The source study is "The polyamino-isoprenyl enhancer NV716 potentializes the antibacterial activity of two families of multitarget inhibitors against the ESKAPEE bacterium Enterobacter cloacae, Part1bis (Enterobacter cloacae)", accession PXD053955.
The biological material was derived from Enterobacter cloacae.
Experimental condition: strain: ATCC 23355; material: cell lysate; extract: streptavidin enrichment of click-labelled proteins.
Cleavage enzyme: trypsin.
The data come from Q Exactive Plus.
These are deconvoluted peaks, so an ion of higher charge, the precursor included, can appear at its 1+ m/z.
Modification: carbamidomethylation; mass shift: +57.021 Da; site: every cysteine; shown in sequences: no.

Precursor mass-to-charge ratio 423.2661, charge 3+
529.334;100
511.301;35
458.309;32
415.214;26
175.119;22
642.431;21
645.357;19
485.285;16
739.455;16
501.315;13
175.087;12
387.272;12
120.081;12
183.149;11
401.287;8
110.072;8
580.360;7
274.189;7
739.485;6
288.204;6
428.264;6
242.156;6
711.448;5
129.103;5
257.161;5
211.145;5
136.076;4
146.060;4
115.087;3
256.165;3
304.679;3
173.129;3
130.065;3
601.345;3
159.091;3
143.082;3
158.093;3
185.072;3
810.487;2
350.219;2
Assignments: 175.119 (y1); 274.189 (y2); 387.272 (y3); 458.309 (y4); 642.431 (y6); 739.485 (y7); 428.264 (b4); 739.455 (b7); 810.487 (b8); 158.093 (y1-NH3); 257.161 (y2-NH3); 511.301 (b5-H2O); 304.679 (b6-H2O 2+); 256.165 (internal-LAA)
Putative IDs:
#1 RITGTPLAALVR	0.99
Modifications: none
Formula: C56H102N18O15
Precursor mass error: -0.6 ppm
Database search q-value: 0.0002
Protein: Dihydroorotate dehydrogenase (quinone) (pyrD, A0AAW6S451)
Taxon: Enterobacter cloacae
Precursor neutral mass: 1266.776 Da
Residues the ladder does not order: R1-G4